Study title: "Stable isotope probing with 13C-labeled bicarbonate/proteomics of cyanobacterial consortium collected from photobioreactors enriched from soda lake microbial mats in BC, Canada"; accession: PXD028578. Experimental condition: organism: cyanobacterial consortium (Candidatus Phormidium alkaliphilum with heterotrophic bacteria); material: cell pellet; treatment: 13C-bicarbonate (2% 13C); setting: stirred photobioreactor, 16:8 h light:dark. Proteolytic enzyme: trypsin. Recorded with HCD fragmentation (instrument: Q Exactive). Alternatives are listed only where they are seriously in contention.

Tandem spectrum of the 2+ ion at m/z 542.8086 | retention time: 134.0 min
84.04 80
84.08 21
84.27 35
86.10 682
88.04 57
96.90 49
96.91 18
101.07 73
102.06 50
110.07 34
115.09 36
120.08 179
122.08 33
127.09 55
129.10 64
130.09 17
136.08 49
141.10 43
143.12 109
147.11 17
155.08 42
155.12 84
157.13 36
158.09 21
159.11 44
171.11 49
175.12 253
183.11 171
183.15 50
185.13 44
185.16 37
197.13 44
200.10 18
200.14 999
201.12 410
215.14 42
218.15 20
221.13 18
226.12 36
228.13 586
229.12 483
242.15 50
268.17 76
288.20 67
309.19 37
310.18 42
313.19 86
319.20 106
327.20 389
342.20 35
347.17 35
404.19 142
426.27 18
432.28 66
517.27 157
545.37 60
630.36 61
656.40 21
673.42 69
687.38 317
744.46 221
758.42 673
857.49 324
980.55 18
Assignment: NLVAGILGGDR (0.99)
Modified residues: none; Molecular formula: C46H81N15O15; Cleavages seen: 8 of 10; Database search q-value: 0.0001; Residues whose order the peaks leave open: N1-L2, G9-D10
Marked peaks:
mz,ion
86.10,immonium L/I
88.04,immonium D
143.12,internal VA-CO
158.09,y1-NH3
171.11,internal VA
175.12,y1
200.14,a2
228.13,b2
242.15,internal AGI
309.19,b3-H2O
310.18,b3-NH3
327.20,b3
347.17,y3
404.19,y4
517.27,y5
630.36,y6
687.38,y7
758.42,y8
857.49,y9
Probably co-isolated: VEIAQILTAK, 2+, precursor 543.33. Ions: y1 147.11, y2 218.15, b2 229.12, y3 319.20, b3 342.20, y4 432.28, y6 673.42, y7 744.46